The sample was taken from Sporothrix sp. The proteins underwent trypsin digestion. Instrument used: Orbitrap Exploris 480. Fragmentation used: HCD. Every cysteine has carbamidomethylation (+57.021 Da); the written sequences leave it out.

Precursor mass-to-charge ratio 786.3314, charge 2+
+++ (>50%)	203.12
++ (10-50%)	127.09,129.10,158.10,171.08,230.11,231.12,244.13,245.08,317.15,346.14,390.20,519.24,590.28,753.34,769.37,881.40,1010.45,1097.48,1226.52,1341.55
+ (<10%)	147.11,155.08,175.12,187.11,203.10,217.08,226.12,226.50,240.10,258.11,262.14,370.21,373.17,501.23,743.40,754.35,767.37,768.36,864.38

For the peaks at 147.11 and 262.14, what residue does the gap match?
Gap 115.03: aspartate (D), residue mass 115.03.

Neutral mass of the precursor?
1570.648 Da, where the mass equals 2 times (m/z − 1.00728).

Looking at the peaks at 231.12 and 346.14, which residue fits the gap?
The distance between the peaks is 115.02, which fits the residue mass of aspartate (D), 115.03.

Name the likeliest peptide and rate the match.
MVDESEQYAEQDK - 99%

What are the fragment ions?
m/z 129.10: y1-H2O
m/z 147.11: y1
m/z 203.12: a2
m/z 217.08: internal ES
m/z 230.11: internal EQ-CO
m/z 231.12: b2
m/z 240.10: internal EQ-H2O
m/z 244.13: y2-H2O
m/z 245.08: internal DE
m/z 258.11: internal EQ
m/z 262.14: y2
m/z 346.14: b3
m/z 373.17: y3-NH3
m/z 390.20: y3
m/z 501.23: y4-H2O
m/z 519.24: y4
m/z 590.28: y5
m/z 753.34: y6
m/z 864.38: y7-NH3
m/z 881.40: y7
m/z 1010.45: y8
m/z 1097.48: y9
m/z 1226.52: y10
m/z 1341.55: y11

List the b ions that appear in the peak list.
b2 and b3.

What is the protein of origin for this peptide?
Hsp70 ATPase ssc1 (SSC1, A0ABP0ALM7, Sporothrix eucalyptigena), residues 554 to 566 (shared; other genes: 1).

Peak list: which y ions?
y1, y2, y3, y4, y5, y6, y7, y8, y9, y10 and y11.

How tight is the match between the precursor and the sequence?
The calculated m/z is 786.3301, so the error is +1.6 ppm.